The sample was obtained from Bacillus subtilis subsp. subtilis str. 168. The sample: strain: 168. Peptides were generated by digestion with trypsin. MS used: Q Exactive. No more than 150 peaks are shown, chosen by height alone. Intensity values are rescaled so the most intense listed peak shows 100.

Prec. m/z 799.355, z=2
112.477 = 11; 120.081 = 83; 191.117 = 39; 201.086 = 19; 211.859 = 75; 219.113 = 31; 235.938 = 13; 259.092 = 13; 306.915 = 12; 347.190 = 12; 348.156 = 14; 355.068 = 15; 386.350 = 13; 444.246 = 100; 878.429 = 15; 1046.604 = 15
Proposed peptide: FAEENESAFEPGE(me)K (0.40)
Precursor neutral mass: 1596.695 Da
Peak labels: 347.190 [y3], 444.246 [y4], 878.429 [y8], 219.113 [b2], 348.156 [b3], 191.117 [a2], 201.086 [internal AE], 259.092 [internal EE], 120.081 [immonium F]